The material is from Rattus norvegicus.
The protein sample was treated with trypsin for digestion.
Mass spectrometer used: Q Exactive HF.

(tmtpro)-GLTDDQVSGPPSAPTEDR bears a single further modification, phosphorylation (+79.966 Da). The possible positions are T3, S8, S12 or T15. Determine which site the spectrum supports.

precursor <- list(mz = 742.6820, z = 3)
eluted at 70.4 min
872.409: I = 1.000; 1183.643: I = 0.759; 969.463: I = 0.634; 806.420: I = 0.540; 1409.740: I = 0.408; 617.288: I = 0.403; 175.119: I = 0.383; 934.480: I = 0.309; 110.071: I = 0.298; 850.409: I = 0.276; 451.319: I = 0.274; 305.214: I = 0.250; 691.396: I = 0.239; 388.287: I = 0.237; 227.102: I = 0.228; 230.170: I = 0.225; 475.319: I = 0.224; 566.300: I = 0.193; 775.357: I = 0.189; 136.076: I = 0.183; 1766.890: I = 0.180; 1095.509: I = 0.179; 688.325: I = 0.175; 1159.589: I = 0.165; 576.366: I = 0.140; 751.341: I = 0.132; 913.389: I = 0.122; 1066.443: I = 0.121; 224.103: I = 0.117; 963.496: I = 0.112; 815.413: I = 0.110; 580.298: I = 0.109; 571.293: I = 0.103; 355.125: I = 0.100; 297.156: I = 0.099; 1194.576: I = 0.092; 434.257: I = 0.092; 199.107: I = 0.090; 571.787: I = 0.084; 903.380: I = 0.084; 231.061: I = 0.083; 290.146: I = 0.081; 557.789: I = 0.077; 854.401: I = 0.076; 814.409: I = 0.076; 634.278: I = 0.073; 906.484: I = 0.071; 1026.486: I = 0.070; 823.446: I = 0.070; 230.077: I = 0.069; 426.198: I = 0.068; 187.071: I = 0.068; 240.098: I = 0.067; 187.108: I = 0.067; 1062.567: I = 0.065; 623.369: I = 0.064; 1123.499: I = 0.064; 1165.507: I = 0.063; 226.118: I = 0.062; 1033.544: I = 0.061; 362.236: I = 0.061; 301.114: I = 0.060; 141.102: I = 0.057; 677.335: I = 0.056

The modified residue is S8: (tmtpro)-GLTDDQVS(ph)GPPSAPTEDR. The ion evidence from y7 at 775.357, y8 at 872.409 and y9 at 969.463 matches a modified S8 and not a modification on S12. A modification at S8 accounts for b4 at 691.396, b5 at 806.420 and b6 at 934.480, whereas one at T3 does not. Fits S8, not T15: y5 at 617.288, y8 at 872.409 and y9 at 969.463.

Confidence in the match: very high, 99%
Explained peaks:
y1	175.119
PT internal	199.107
DD internal	231.061
y2	290.146
intact tag	305.214
b1	362.236
b2	475.319
b3	576.366
y5	617.288
y6	688.325
b4	691.396
y7	775.357
b5	806.420
y8-H2O	854.401
y8	872.409
a6	906.484
b6	934.480
y9	969.463
y10	1026.486
b7	1033.544
y11-H3PO4	1095.509
b9-H3PO4	1159.589
y12-H3PO4	1194.576